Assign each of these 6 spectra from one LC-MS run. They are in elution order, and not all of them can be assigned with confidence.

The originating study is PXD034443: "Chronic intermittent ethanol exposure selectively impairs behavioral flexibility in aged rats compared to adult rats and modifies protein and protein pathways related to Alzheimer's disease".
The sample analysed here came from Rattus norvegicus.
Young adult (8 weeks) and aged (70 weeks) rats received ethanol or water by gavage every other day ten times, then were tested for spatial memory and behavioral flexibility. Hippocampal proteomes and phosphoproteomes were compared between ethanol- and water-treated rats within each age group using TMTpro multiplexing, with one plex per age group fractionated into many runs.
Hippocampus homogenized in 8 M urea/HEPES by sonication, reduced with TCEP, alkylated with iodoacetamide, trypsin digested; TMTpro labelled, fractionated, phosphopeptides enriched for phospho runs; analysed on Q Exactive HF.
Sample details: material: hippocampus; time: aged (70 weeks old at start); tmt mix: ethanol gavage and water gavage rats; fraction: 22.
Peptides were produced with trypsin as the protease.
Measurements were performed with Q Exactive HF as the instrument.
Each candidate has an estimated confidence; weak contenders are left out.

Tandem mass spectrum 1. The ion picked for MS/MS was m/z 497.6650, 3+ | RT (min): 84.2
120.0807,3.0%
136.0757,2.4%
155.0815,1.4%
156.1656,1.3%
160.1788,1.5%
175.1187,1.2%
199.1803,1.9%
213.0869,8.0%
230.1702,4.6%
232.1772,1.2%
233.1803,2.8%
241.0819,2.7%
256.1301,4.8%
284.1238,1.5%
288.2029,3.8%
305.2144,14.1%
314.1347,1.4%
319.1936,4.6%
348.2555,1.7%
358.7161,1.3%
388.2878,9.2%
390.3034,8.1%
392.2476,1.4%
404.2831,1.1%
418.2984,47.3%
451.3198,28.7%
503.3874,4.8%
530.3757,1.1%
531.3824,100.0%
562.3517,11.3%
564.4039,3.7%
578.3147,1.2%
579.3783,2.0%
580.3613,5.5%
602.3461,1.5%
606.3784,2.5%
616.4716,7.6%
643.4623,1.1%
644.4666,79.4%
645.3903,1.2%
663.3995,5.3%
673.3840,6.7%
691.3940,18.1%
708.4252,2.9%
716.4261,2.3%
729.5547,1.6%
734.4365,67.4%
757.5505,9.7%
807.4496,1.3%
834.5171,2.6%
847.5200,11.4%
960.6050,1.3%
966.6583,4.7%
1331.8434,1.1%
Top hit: [+304.2071]-LLLIAT[-18.0106]EK[+304.2071]
Probability: 0.90
Bond coverage: 7 of 7
Neutral mass: 1489.973 Da
Fragment assignments: AT[-18.0106] internal 155.0815, T[-18.0106]E internal 213.0869, AT[-18.0106]E internal 284.1238, whole tag 305.2144, y4-H2O++ 358.7161, a1 390.3034, b1 418.2984, y1 451.3198, a2 503.3874, b2 531.3824, y2-H2O 562.3517, y2 580.3613, a3 616.4716, b3 644.4666, y3-H2O 645.3903, y3 663.3995, y4-H2O 716.4261, a4 729.5547, y4 734.4365, b4 757.5505, y5 847.5200, y6 960.6050

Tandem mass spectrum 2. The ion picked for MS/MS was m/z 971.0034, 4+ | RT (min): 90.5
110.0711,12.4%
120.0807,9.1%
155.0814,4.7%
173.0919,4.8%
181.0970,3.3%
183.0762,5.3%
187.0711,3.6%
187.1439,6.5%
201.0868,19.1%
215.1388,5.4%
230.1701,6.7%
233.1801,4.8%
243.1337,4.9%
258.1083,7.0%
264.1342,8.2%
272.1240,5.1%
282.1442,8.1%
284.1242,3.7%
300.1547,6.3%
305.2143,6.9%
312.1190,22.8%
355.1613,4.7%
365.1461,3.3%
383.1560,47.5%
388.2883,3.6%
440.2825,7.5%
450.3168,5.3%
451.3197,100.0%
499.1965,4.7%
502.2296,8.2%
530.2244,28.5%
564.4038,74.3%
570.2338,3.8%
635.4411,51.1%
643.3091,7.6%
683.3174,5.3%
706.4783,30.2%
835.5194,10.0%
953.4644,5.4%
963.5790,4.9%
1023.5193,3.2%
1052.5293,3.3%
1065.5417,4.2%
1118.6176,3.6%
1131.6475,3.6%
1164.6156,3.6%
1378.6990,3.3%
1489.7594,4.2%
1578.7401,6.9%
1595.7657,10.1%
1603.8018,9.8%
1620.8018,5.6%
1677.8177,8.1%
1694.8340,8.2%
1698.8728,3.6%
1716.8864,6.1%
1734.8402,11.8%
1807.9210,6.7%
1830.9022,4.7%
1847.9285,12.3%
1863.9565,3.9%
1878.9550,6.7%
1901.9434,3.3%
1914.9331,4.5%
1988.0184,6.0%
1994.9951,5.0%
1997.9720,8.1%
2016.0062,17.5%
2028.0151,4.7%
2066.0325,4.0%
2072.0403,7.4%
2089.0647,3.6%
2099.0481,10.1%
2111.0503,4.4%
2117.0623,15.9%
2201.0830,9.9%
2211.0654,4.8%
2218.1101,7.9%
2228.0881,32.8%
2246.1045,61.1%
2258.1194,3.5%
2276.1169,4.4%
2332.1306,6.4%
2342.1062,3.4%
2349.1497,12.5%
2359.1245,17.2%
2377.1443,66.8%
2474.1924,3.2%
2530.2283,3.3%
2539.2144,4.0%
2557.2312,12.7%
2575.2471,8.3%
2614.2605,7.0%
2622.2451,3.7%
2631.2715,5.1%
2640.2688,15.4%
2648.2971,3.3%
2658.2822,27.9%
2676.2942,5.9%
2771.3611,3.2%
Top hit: [+304.2071]-QAEAFLN[-17.0265]NQEYVLAHTEMPTTLEGAEAAIK[+304.2071]
Probability: 0.25
Runners-up: [+304.2071]-QAEAFLNN[-17.0265]QEYVLAHTEMPTTLEGAEAAIK[+304.2071] (confidence 0.25); [+304.2071]-Q[-17.0265]AEAFLNNQEYVLAHTEMPTTLEGAEAAIK[+304.2071] (confidence 0.10); [+304.2071]-QAEAFLNNQ[-17.0265]EYVLAHTEMPTTLEGAEAAIK[+304.2071] (confidence 0.10); something unlisted (confidence 0.30)
The site of the modification is ambiguous.
Neutral mass: 3879.984 Da
Fragment assignments (first sequence): immonium H 110.0711, immonium F 120.0807, AE-CO internal 173.0919, AE-H2O internal 183.0762, EG internal 187.0711, TL-CO internal 187.1439, AE internal 201.0868, TL internal 215.1388, LE internal 243.1337, QE internal 258.1083, AEA internal 272.1240, PTT-H2O internal 282.1442, PTT internal 300.1547, whole tag 305.2143, y1 451.3197, HTEM internal 499.1965, y2 564.4038, y3 635.4411, y4 706.4783, y5 835.5194, y7 963.5790, b11-NH3 1578.7401, b11 1595.7657, b12-NH3 1677.8177, b12 1694.8340, b13 1807.9210, b14 1878.9550, a15 1988.0184, b15 2016.0062, a16 2089.0647, b16-H2O 2099.0481, b16 2117.0623, a17 2218.1101, b17-H2O 2228.0881, b17 2246.1045, a18 2349.1497, b18-H2O 2359.1245, b18 2377.1443, b19 2474.1924, b20-H2O 2557.2312, b20 2575.2471, a21 2648.2971, b21-H2O 2658.2822, b21 2676.2942, b22-H2O 2771.3611

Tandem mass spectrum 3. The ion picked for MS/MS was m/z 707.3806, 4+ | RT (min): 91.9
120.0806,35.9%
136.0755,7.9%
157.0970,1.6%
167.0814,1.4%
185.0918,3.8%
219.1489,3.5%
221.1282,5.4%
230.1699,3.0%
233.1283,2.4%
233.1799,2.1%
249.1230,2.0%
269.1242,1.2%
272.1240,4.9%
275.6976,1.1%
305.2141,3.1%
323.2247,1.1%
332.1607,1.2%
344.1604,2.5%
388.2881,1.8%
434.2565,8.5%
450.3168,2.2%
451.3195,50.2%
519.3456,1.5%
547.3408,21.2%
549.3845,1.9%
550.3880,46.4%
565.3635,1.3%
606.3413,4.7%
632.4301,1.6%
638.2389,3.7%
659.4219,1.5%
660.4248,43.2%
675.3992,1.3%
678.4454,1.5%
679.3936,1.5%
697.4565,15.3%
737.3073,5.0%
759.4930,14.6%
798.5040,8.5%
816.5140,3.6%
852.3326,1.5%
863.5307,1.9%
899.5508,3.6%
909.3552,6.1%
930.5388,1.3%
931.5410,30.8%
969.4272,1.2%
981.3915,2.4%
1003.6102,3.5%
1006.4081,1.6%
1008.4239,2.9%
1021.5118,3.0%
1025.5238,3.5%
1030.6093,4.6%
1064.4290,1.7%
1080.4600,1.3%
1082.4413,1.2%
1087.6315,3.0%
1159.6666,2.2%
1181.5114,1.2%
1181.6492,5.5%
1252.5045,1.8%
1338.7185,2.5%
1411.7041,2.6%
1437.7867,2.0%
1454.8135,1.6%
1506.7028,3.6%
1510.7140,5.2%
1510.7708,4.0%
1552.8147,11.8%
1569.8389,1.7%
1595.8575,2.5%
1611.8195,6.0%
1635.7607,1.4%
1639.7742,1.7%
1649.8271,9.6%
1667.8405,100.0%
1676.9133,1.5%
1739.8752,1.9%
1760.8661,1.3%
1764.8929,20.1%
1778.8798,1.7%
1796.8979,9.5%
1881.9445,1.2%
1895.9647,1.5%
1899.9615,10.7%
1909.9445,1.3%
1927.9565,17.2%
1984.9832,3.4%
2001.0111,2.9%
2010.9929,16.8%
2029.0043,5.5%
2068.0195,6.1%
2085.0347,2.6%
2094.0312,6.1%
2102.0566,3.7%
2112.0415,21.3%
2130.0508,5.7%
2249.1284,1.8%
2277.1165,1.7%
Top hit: [+304.2071]-EILVGDVGQTVDDPYTTFVK[+304.2071] plus a sodium ion in place of a proton (+21.982 Da), site not determined
Probability: 0.90
Neutral mass: 2825.493 Da
Fragment assignments: immonium F 120.0806, immonium Y 136.0755, VG internal 157.0970, TF-CO internal 221.1282, TF internal 249.1230, VGD internal 272.1240, y2++ 275.6976, whole tag 305.2141, b1 434.2565, y1 451.3195, a2 519.3456, b2 547.3408, y2 550.3880, a3 632.4301, b3 660.4248, y3 697.4565, b4 759.4930, y4 798.5040, b5 816.5140, y5 899.5508, b6 931.5410, b7 1030.6093, b8 1087.6315, y7 1159.6666, y9 1411.7041, y10 1510.7708, b12 1552.8147, y11 1611.8195, b13-H2O 1649.8271, b13 1667.8405, y12 1739.8752, b14 1764.8929, y13-H2O 1778.8798, y13 1796.8979, y14 1895.9647, a15 1899.9615, b15-H2O 1909.9445, b15 1927.9565, a16 2001.0111, y15 2010.9929, b16 2029.0043, y16 2068.0195, a17 2102.0566, b17-H2O 2112.0415, b17 2130.0508, a18 2249.1284, b18 2277.1165

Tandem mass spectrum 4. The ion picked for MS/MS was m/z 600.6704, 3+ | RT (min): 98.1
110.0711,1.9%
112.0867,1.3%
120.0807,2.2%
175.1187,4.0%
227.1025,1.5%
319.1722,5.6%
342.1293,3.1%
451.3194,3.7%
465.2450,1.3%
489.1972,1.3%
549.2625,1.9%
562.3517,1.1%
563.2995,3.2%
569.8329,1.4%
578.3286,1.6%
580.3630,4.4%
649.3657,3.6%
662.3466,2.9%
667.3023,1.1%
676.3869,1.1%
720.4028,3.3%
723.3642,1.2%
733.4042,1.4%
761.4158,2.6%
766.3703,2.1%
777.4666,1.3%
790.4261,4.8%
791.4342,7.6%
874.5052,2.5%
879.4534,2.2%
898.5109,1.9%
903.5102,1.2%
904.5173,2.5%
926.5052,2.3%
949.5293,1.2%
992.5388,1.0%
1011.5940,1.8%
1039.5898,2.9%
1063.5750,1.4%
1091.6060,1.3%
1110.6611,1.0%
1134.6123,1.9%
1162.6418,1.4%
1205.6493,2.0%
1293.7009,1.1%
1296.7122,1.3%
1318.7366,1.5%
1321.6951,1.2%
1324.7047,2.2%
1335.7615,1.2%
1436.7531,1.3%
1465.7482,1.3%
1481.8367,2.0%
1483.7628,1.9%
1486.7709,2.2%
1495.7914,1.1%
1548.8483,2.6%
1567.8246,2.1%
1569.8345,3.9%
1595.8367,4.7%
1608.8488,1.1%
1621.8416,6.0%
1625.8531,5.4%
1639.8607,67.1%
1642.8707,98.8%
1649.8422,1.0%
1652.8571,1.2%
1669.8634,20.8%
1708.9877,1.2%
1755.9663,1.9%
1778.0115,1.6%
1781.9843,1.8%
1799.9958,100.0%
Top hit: unknown
Neutral mass: 1798.989 Da

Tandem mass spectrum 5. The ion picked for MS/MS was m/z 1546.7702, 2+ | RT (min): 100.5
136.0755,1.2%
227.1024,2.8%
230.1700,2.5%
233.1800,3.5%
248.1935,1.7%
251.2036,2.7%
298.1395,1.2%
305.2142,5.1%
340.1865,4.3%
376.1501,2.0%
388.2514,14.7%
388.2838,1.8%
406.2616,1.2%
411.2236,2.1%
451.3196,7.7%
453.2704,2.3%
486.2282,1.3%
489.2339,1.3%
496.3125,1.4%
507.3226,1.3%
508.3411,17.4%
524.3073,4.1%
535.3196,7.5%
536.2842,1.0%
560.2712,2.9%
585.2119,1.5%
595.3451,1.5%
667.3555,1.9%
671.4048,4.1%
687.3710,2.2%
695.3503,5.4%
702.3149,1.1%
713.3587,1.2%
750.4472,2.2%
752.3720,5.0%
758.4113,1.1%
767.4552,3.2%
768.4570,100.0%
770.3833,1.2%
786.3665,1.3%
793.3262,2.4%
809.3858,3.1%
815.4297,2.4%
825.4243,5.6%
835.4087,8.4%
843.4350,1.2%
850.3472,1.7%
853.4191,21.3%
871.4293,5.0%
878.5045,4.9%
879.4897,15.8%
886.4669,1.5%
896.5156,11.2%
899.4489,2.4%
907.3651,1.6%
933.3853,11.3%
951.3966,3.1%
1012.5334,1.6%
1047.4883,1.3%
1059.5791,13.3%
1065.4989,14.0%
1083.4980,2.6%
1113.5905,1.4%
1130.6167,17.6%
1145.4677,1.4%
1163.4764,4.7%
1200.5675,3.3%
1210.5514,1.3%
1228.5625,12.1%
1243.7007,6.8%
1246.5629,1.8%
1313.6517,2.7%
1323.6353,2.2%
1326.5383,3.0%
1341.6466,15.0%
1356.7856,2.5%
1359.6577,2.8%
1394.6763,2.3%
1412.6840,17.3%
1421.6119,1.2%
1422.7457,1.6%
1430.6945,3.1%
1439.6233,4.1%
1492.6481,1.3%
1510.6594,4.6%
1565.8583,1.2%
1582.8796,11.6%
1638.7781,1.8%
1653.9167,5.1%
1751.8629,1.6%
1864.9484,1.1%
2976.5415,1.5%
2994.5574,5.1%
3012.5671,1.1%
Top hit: [+304.2071]-T[+79.9663]FC[+57.0215]GTPDYIAPEIIAYQPYGK[+304.2071]
Probability: 0.99
Bond coverage: 17 of 20
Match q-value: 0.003
Neutral mass: 3091.526 Da
Fragment assignments: immonium Y 136.0755, PE internal 227.1024, APE internal 298.1395, whole tag 305.2142, PEI internal 340.1865, PDY internal 376.1501, IAPE internal 411.2236, y1 451.3196, PEII internal 453.2704, b1 486.2282, PDYI internal 489.2339, y2 508.3411, PEIIA internal 524.3073, b2-H3PO4 535.3196, PDYIA internal 560.2712, y3 671.4048, PEIIAY internal 687.3710, b3-H3PO4 695.3503, y4-H2O 750.4472, b4-H3PO4 752.3720, y4 768.4570, b3 793.3262, b4 850.3472, b5-H3PO4 853.4191, y5-NH3 879.4897, y5 896.5156, b5-H2O 933.3853, b5 951.3966, y6 1059.5791, b7-H3PO4 1065.4989, y7-NH3 1113.5905, y7 1130.6167, b7-H2O 1145.4677, b7 1163.4764, b8-H3PO4 1228.5625, y8 1243.7007, b8 1326.5383, b9-H3PO4 1341.6466, y9 1356.7856, b10-H3PO4 1412.6840, b9-H2O 1421.6119, b9 1439.6233, b10-H2O 1492.6481, b10 1510.6594, y11-NH3 1565.8583, y11 1582.8796, b12-H3PO4 1638.7781, y12 1653.9167, b13-H3PO4 1751.8629, b14-H3PO4 1864.9484

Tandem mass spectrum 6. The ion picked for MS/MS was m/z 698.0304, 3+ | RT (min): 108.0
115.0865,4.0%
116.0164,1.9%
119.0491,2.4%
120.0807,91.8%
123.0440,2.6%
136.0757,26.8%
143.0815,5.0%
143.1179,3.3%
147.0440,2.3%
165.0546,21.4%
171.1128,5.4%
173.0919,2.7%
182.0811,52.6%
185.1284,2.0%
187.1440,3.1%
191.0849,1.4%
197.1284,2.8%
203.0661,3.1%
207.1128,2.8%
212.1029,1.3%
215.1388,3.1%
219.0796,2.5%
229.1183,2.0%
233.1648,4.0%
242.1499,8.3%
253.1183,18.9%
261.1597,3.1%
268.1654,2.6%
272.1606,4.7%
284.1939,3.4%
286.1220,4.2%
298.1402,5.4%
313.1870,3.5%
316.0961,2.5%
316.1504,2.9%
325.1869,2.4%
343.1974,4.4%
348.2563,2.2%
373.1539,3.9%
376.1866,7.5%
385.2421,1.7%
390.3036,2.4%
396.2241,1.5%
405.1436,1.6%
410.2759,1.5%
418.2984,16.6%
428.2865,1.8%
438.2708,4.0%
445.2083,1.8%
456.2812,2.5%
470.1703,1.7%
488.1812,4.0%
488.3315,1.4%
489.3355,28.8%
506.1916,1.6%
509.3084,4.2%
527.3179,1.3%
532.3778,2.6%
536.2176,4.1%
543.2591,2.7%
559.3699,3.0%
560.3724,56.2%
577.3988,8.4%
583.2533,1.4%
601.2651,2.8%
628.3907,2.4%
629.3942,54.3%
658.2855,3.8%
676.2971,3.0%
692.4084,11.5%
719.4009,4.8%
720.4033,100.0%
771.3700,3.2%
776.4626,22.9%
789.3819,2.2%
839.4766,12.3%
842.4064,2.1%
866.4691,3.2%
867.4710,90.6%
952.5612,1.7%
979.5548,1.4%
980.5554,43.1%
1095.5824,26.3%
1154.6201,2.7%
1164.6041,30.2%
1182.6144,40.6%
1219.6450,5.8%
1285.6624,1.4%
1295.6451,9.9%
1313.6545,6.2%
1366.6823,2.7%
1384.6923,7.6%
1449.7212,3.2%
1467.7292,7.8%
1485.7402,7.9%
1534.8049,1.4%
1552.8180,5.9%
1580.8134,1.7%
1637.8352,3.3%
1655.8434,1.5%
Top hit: [+304.2071]-LAAC[+57.0215]FLDSMATLGLAAY
Probability: 0.99
Bond coverage: 14 of 16
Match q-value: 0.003
Neutral mass: 2091.069 Da
Fragment assignments: AA-CO internal 115.0865, immonium F 120.0807, immonium Y 136.0757, AA internal 143.0815, LG-CO internal 143.1179, LG internal 171.1128, AT internal 173.0919, y1 182.0811, LA internal 185.1284, TL-CO internal 187.1440, SM-CO internal 191.0849, TL-H2O internal 197.1284, DS internal 203.0661, TL internal 215.1388, SM internal 219.0796, LD internal 229.1183, FL-CO internal 233.1648, GLA internal 242.1499, y2 253.1183, FL internal 261.1597, TLG internal 272.1606, LDS-H2O internal 298.1402, GLAA internal 313.1870, LDS internal 316.1504, ATLG internal 343.1974, FLD internal 376.1866, TLGL internal 385.2421, a1 390.3036, DSMA internal 405.1436, b1 418.2984, b2 489.3355, a3 532.3778, C[+57.0215]FLD internal 536.2176, b3 560.3724, a4 692.4084, b4 720.4033, a5 839.4766, b5 867.4710, a6 952.5612, b6 980.5554, b7 1095.5824, a8 1154.6201, b8-H2O 1164.6041, b8 1182.6144, a9 1285.6624, b9-H2O 1295.6451, b9 1313.6545, b10-H2O 1366.6823, b10 1384.6923, b11-H2O 1467.7292, b11 1485.7402, b12-H2O 1580.8134, b13-H2O 1637.8352, b13 1655.8434